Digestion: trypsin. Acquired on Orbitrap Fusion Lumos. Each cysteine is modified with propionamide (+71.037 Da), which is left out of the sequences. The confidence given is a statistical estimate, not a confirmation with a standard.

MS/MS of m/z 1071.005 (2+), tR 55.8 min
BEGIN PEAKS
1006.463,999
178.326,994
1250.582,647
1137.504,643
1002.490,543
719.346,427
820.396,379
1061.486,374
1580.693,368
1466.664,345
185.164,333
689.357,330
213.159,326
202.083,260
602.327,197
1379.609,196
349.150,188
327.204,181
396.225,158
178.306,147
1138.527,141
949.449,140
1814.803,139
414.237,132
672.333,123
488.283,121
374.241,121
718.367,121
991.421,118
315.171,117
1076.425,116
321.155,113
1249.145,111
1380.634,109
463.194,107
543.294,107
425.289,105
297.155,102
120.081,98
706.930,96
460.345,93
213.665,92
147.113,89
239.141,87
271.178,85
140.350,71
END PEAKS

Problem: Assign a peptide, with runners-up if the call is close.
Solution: VINSFNSELMGEMSNNNIK, 0.99

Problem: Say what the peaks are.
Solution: 120.081 imm(F), 147.113 y1, 185.164 a2, 202.083 internal NS, 213.159 b2, 327.204 b3, 349.150 internal NSF, 374.241 y3, 396.225 b4-H2O, 414.237 b4, 463.194 internal NSFN, 488.283 y4, 543.294 b5-H2O, 602.327 y5, 672.333 y6-NH3, 689.357 y6, 820.396 y7, 949.449 y8, 1006.463 y9, 1137.504 y10, 1250.582 y11, 1466.664 y13, 1580.693 y14, 1814.803 y16

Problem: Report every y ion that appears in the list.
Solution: y1, y3, y4, y5, y6, y7, y8, y9, y10, y11, y13, y14 and y16.

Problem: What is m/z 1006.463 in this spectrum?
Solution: m/z 1006.463 is y9: the last 9 residues (GEMSNNNIK), charge 1+.

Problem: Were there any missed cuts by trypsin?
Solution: It has none.

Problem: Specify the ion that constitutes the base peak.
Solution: The ion y9 gives the peak at m/z 1006.463; it corresponds to the last 9 residues (GEMSNNNIK), charge 1+.